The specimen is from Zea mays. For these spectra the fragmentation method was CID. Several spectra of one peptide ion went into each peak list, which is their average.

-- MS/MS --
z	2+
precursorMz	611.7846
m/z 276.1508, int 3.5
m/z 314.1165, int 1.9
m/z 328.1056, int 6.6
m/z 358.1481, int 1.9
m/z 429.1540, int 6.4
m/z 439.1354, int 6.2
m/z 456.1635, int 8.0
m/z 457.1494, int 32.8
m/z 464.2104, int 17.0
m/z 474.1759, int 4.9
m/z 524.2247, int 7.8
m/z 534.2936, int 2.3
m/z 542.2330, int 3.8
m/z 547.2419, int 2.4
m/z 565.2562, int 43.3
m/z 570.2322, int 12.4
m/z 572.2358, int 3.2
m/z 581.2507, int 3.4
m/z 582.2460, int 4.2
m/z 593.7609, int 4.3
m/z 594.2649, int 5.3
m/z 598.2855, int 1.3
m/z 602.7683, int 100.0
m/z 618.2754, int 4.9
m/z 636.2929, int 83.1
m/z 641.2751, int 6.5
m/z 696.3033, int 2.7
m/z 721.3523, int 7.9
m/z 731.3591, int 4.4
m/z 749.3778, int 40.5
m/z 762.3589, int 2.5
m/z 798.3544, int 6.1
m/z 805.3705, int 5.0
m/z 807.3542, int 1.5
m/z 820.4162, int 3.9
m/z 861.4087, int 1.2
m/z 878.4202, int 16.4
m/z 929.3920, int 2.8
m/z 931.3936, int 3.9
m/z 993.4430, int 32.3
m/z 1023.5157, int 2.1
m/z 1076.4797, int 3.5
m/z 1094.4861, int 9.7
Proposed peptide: QTDELATGMEK, probability 0.99
Modifications: none; Matched intensity: 84%; Backbone bonds with an ion: 8 of 10; Order not shown by the fragments: G8-M9, E10-K11
Matched peaks: 276.15 [y2] | 464.21 [y4] | 565.26 [y5] | 636.29 [y6] | 749.38 [y7] | 878.42 [y8] | 993.44 [y9] | 1094.49 [y10] | 474.18 [b4] | 547.24 [y5-H2O] | 618.28 [y6-H2O] | 731.36 [y7-H2O] | 328.11 [b3-NH3] | 456.16 [b4-H2O] | 457.15 [b4-NH3] | 570.23 [b5-NH3] | 641.28 [b6-NH3] | 798.35 [b8-H2O] | 929.39 [b9-H2O] | 602.77 [precursor-H2O²⁺]